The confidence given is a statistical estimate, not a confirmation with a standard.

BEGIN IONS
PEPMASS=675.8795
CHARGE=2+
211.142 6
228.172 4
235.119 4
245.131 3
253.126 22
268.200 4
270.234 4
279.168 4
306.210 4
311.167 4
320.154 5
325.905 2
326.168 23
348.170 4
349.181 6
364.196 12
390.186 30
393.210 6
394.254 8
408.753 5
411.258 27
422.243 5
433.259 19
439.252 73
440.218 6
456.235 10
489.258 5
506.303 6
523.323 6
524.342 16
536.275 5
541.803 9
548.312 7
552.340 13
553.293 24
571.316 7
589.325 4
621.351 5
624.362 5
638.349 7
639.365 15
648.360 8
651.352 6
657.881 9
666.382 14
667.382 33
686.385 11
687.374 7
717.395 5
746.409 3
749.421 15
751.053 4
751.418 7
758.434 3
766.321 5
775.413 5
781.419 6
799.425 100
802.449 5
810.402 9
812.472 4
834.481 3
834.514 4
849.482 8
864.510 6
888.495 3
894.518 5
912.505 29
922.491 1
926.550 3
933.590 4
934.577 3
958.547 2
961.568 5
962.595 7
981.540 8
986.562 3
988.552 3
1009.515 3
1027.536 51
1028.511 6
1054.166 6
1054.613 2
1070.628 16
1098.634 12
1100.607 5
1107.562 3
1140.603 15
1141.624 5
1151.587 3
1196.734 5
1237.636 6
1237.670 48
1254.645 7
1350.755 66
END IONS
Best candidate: LPLDINPVVHPH
P(correct): 99%
Molecular formula: C63H99N17O16
Calculated mass: 1349.7456 Da
Precursor mass error: -0.8 ppm
Explained intensity: 55%
Cleavages seen: 9 of 11
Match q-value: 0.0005
Taxon: Homo sapiens
Precursor neutral mass: 1349.744 Da
Ion assignments:
211.142  b2
235.119  y2-H2O
253.126  y2
390.186  y3
411.258  a4
433.259  internal PVVH
439.252  b4
440.218  internal DINP
489.258  y4
524.342  a5
552.340  b5
648.360  b6-H2O
666.382  b6
746.409  b7-NH3
799.425  y7
912.505  y8
961.568  b9
1009.515  y9-H2O
1027.536  y9
1098.634  b10
1140.603  y10
1237.670  y11
1350.755  prec

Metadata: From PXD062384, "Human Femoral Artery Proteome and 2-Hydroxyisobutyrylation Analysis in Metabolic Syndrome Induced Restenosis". The origin of the sample is Homo sapiens. Proteins were proteolysed with trypsin. Recorded on timsTOF Pro. Fragments with a clear isotope pattern were recalculated as singly charged ions.